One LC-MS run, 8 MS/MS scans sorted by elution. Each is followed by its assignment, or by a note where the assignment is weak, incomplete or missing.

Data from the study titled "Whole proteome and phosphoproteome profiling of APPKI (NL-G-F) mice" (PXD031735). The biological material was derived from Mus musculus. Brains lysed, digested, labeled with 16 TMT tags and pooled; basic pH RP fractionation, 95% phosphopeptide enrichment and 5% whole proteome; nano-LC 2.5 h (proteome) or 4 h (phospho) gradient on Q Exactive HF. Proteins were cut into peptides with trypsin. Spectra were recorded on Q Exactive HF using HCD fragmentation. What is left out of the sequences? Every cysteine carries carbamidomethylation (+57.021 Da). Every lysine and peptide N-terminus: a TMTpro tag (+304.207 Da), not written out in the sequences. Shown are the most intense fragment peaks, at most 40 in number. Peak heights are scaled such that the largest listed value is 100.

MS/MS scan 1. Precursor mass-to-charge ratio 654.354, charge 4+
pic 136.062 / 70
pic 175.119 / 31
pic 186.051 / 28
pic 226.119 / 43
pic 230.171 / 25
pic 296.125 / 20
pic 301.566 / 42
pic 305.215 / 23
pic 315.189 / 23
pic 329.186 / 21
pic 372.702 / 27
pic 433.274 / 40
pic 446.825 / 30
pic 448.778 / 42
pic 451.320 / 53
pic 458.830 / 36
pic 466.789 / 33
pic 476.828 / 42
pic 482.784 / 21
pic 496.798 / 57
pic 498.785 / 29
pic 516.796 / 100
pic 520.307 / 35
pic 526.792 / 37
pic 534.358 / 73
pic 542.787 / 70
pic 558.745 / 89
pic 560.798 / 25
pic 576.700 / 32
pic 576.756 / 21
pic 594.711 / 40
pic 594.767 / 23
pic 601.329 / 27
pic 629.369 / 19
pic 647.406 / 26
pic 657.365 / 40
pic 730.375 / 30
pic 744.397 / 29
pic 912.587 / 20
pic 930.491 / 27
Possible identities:
1) QSHSPQPSS(+79.97)PEPSKK selected as M+1, probability 70%
2) QSHSPQPS(+79.97)SPEPSKK selected as M+1, probability 15%
Protein match: Junctophilin-1 (Jph1, Q9ET80) | Protein positions: 472-486
Identified fragments for the leading candidate: 451.320: y1; 534.358: y4²⁺; 647.406: y6²⁺; 433.274: b1; 520.307: b2; 657.365: b3; 329.186: b3²⁺; 744.397: b4; 372.702: b4²⁺; 476.828: y3-H2O²⁺; 629.369: a3; 305.215: whole tag

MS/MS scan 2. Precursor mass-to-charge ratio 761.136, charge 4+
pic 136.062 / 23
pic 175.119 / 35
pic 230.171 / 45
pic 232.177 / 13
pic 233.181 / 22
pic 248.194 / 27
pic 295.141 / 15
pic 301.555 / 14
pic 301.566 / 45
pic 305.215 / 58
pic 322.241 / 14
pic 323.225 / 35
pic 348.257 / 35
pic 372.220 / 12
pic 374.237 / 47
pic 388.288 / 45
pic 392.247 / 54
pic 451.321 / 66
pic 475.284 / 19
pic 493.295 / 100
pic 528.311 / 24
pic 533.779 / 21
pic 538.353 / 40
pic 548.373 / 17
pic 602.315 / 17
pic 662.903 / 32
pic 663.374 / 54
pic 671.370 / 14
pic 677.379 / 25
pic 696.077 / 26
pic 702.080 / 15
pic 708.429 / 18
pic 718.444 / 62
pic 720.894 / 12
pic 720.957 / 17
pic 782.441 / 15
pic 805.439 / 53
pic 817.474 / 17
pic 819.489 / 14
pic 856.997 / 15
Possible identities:
1) STPSQVTSEEKDGHS(+79.97)PM(+15.99)SK selected as M+1, probability 60%
2) STPSQVTS(+79.97)EEKDGHSPM(+15.99)SK selected as M+1, probability 15%
3) STPSQVT(+79.97)SEEKDGHSPM(+15.99)SK selected as M+1, probability 10%
Protein match: Microtubule-associated protein 1A (Map1a, Q9QYR6) | Protein positions: 2623-2641
Identified fragments for the leading candidate: 451.321: y1; 538.353: y2; 782.441: y4; 392.247: b1; 493.295: b2; 677.379: b4; 805.439: b5; 718.444: y4-CH4SO; 475.284: b2-H2O; 305.215: whole tag

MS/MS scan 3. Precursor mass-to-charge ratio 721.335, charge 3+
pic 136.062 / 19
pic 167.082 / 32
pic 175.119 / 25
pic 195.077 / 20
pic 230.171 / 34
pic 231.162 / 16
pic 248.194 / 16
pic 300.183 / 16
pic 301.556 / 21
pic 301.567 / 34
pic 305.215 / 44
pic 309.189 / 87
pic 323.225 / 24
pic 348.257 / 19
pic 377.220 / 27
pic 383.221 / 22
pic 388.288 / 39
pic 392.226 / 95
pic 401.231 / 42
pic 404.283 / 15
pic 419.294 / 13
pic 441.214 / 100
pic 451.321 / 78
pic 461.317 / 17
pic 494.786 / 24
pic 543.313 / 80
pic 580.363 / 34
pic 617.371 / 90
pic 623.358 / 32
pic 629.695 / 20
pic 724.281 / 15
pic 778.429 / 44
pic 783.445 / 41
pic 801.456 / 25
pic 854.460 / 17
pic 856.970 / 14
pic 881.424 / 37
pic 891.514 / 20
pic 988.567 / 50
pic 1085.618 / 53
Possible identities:
1) RSS(+79.97)PS(+79.97)PPLS(+79.97)EEK, probability 90%
2) RS(+79.97)SPS(+79.97)PPLS(+79.97)EEK, probability 10%
Monoisotopic mass: 2160.9756 Da | Cleavages seen: 3 of 11 | Protein match: Sorting nexin-11 (Snx11, Q91WL6) | Protein positions: 190-201 | Residues whose order the peaks leave open: S2-E10
Identified fragments for the leading candidate: 451.321: y1; 580.363: y2; 461.317: b1; 231.162: b1²⁺; 778.429: y4-H3PO4; 891.514: y5-H3PO4; 988.567: y6-H3PO4; 494.786: y6-H3PO4²⁺; 1085.618: y7-H3PO4; 543.313: y7-H3PO4²⁺; 617.371: b3-H3PO4; 309.189: b3-H3PO4²⁺; 881.424: b5-H3PO4; 441.214: b5-H3PO4²⁺; 305.215: whole tag

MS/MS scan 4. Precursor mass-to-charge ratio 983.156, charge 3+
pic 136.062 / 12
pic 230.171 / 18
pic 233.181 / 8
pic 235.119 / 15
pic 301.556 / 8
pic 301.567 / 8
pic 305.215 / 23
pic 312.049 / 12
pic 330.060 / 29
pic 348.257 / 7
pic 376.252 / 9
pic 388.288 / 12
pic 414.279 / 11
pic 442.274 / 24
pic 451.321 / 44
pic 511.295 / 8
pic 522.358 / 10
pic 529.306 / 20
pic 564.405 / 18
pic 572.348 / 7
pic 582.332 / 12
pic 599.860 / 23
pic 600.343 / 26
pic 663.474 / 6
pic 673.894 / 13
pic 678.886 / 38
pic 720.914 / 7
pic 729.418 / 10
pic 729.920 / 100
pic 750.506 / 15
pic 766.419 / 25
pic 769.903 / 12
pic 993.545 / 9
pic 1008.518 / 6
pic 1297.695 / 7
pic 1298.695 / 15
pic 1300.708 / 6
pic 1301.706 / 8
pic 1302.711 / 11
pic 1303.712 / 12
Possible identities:
1) HSAPS(+79.97)PPVSVGS(+79.97)EEHPHSVLK selected as M+1, probability 65%
2) HSAPS(+79.97)PPVS(+79.97)VGSEEHPHSVLK selected as M+1, probability 15%
3) HSAPSPPVS(+79.97)VGS(+79.97)EEHPHSVLK selected as M+1, probability 5%
Protein match: Purine-rich element-binding protein gamma (Purg, Q8R4E6) | Protein positions: 155-175
Identified fragments for the leading candidate: 451.321: y1; 564.405: y2; 663.474: y3; 750.506: y4; 442.274: b1; 529.306: b2; 600.343: b3; 511.295: b2-H2O; 582.332: b3-H2O; 766.419: b5-H3PO4; 1302.711: b11-H3PO4; 414.279: a1; 572.348: a3; 305.215: whole tag; 1303.712: b11-H3PO4 M+1

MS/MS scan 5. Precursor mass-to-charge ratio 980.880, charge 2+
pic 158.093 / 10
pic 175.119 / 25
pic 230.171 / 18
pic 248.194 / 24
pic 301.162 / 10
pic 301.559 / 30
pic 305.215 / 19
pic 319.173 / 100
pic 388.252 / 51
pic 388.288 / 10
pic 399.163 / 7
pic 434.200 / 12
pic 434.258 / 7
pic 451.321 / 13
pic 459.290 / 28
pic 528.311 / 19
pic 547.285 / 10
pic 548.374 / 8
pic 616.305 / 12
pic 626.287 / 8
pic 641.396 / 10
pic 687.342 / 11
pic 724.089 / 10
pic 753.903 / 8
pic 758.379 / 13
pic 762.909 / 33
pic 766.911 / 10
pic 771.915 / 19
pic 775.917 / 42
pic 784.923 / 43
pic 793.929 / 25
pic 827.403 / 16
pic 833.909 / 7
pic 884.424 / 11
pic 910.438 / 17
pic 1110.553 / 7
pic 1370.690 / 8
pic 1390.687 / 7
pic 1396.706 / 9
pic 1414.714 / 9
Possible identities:
1) T(+79.97)AS(+79.97)LTS(+79.97)AAS(+79.97)IDGSR, probability 65%
2) T(+79.97)AS(+79.97)LT(+79.97)SAAS(+79.97)IDGSR, probability 25%
3) T(+79.97)ASLT(+79.97)S(+79.97)AAS(+79.97)IDGSR, probability 5%
Protein match: Protein NDRG2 (Ndrg2, Q9QYG0) | Protein positions: 330-343
Identified fragments for the leading candidate: 175.119: y1; 319.173: y3; 434.200: y4; 547.285: y5; 158.093: y1-NH3; 301.162: y3-H2O; 616.305: y6-H3PO4; 687.342: y7-H3PO4; 758.379: y8-H3PO4; 459.290: b2-H3PO4; 626.287: b3-H3PO4; 305.215: whole tag

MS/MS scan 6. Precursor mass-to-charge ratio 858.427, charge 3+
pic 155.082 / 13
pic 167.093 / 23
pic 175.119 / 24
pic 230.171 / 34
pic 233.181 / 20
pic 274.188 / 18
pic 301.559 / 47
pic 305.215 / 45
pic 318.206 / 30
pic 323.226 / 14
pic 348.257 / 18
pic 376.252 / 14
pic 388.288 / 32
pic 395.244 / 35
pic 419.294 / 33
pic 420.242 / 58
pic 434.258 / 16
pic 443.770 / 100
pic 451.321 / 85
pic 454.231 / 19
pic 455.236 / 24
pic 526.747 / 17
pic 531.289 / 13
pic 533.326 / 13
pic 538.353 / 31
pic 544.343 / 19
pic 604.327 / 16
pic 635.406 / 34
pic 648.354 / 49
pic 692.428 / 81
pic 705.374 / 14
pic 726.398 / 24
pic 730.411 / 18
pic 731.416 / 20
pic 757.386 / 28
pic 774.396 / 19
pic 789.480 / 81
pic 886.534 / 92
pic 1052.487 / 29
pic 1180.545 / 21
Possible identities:
1) DLDGS(+79.97)YDQLTGHPPGPSK selected as M+1, probability 99%
Monoisotopic mass: 2571.2503 Da | Cleavages seen: 10 of 17 | Protein match: A-type potassium channel modulatory protein KCNIP2 (Kcnip2, Q9JJ69) | Protein positions: 15-32 | Residues whose order the peaks leave open: S5-H12
Identified fragments: 451.321: y1; 538.353: y2; 635.406: y3; 318.206: y3²⁺; 692.428: y4; 789.480: y5; 395.244: y5²⁺; 886.534: y6; 443.770: y6²⁺; 420.242: b1; 533.326: b2; 648.354: b3; 705.374: b4; 774.396: b5-H3PO4; 1052.487: b7-H3PO4; 1180.545: b8-H3PO4; 155.082: int. PG; 305.215: whole tag

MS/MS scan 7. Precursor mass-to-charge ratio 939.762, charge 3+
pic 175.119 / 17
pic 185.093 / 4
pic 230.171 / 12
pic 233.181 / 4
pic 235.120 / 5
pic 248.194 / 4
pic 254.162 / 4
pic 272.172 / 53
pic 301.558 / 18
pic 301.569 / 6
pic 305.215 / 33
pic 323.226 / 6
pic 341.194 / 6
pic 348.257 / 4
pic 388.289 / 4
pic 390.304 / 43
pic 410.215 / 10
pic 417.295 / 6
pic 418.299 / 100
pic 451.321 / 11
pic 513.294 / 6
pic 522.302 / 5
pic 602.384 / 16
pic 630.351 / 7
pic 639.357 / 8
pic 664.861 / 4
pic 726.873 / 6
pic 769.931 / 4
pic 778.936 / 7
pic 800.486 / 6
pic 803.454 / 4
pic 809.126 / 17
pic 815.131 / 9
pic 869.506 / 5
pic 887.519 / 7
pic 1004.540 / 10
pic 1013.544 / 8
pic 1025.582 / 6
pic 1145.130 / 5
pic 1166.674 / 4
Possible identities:
1) LPSPTSPLS(+79.97)PHS(+79.97)NKS(+79.97)S(+79.97)PR, probability 75%
2) LPSPTS(+79.97)PLSPHS(+79.97)NKS(+79.97)S(+79.97)PR, probability 5%
Identified fragments for the leading candidate: 175.119: y1; 272.172: y2; 418.299: b1; 602.384: b3; 800.486: b5; 887.519: b6; 254.162: y2-H2O; 341.194: y3-H3PO4; 869.506: b6-H2O; 1166.674: b9-H3PO4; 390.304: a1; 185.093: int. PS; 235.120: int. PH; 305.215: whole tag

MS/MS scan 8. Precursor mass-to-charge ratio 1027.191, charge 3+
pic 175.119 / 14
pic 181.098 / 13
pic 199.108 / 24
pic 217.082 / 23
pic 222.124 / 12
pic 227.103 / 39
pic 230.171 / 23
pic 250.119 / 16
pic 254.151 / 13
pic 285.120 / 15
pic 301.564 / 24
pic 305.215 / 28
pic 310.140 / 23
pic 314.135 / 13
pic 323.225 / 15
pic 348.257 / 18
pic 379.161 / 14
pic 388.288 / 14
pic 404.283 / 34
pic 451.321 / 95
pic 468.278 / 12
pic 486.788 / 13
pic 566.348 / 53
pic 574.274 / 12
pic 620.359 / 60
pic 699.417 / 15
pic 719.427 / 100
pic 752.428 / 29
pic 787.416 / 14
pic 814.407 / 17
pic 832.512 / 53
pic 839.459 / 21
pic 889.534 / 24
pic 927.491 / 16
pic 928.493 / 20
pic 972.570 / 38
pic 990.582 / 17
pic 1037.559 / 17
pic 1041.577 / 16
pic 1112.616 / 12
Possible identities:
1) VSEVIGTVSNTVAQNAS(+79.97)PTSWDK selected as M+1, probability 55%
2) VSEVIGTVS(+79.97)NTVAQNASPTSWDK selected as M+1, probability 10%
3) VSEVIGTVSN(+0.98)T(+79.97)VAQNASPTSWDK, probability 10%
4) VSEVIGTVSNT(+79.97)VAQN(+0.98)ASPTSWDK, probability 10%
Protein match: Rho GTPase-activating protein 32 (Arhgap32, Q811P8) | Protein positions: 919-941
Identified fragments for the leading candidate: 451.321: y1; 566.348: y2; 752.428: y3; 839.459: y4; 1037.559: y6; 404.283: b1; 620.359: b3; 719.427: b4; 832.512: b5; 889.534: b6; 990.582: b7; 972.570: b7-H2O; 181.098: int. PT-H2O; 199.108: int. PT; 217.082: int. SE; 305.215: whole tag